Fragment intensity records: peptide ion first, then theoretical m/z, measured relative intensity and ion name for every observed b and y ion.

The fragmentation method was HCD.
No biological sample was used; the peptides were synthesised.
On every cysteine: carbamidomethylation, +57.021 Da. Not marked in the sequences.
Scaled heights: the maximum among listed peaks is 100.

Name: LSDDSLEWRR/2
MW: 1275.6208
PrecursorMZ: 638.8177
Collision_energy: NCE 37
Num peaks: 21
175.119 46 y(1)
201.123 12 b(2)
316.150 3 b(3)
331.220 3 y(2)
380.217 5 y(5)²⁺
423.733 100 y(6)²⁺
431.177 4 b(4)
481.246 51 y(7)²⁺
517.299 12 y(3)
518.209 4 b(5)
538.760 7 y(8)²⁺
582.276 20 y(9)²⁺
631.293 1 b(6)
646.342 5 y(4)
759.426 3 y(5)
846.458 4 y(6)
946.415 1 b(8)
961.485 3 y(7)
1076.512 1 y(8)
1102.516 5 b(9)
1163.544 2 y(9)

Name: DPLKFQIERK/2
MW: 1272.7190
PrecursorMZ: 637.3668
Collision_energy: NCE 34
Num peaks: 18
147.113 22 y(1)
213.087 26 b(2)
303.214 11 y(2)
326.171 16 b(3)
410.737 7 y(6)²⁺
432.257 6 y(3)
454.266 5 b(4)
474.785 31 y(7)²⁺
531.327 14 y(8)²⁺
545.341 12 y(4)
564.314 7 b(9)²⁺
579.853 97 y(9)²⁺
601.334 5 b(5)
673.399 28 y(5)
729.393 2 b(6)
820.468 100 y(6)
948.562 43 y(7)
1061.647 11 y(8)

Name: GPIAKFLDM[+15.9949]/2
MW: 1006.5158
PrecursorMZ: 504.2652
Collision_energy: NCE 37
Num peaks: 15
155.081 100 b(2)
166.053 34 y(1)
268.166 14 b(3)
281.080 40 y(2)
339.203 8 b(4)
394.164 12 y(3)
467.298 2 b(5)
475.754 1 y(8)²⁺
541.233 15 y(4)
614.366 6 b(6)
669.328 16 y(5)
727.450 2 b(7)
740.365 37 y(6)
842.477 3 b(8)
853.449 14 y(7)

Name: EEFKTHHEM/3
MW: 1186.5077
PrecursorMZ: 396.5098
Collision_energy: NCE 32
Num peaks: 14
150.058 87 y(1)
259.092 4 b(2)
277.113 6 y(4)²⁺
279.101 5 y(2)
327.637 6 y(5)²⁺
391.684 21 y(6)²⁺
416.160 100 y(3)
455.214 17 b(7)²⁺
465.219 18 y(7)²⁺
519.736 14 b(8)²⁺
553.219 30 y(4)
635.304 6 b(5)
654.266 42 y(5)
782.361 17 y(6)